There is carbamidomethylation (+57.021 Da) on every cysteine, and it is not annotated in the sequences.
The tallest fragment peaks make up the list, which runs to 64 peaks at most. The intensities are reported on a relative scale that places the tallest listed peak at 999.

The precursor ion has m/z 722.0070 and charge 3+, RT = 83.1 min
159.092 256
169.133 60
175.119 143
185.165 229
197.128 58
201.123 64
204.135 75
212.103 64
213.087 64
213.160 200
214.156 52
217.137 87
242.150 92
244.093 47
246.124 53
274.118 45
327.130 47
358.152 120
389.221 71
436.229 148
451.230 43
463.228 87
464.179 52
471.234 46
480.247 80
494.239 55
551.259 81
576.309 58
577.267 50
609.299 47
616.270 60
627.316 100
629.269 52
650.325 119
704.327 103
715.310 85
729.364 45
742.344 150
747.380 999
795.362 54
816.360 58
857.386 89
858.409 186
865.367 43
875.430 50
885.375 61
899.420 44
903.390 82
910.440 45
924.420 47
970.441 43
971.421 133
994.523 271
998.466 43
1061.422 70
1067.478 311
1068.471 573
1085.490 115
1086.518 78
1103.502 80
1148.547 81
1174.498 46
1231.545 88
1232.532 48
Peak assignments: {"159.092": "imm(W)", "175.119": "y1", "358.152": "b3", "436.229": "y3", "471.234": "b4", "551.259": "y4", "650.325": "y5", "715.310": "b6", "729.364": "y6-H2O", "747.380": "y6", "816.360": "b7", "858.409": "y7-NH3", "875.430": "y7", "885.375": "b8-H2O", "903.390": "b8", "998.466": "b9-H2O", "1085.490": "b10-H2O", "1103.502": "b10", "1148.547": "y9"}
Proposed sequence: YGHIDETSLSWQPVDNFR
Estimated probability: 99%
Chemical formula: C97H138N26O31 | Precursor mass error: -1.4 ppm | Matched intensity: 40% | Cleavages seen: 13 of 17

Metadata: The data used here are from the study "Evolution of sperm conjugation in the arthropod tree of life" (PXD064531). Experimental condition: organism: Cuerna striata; material: spermatostyles (pooled from several males); extract: SDS-PAGE gel slice, in-gel tryptic digest; fraction: gel slice 2. The protease used was trypsin. Data acquired on Orbitrap Fusion Lumos.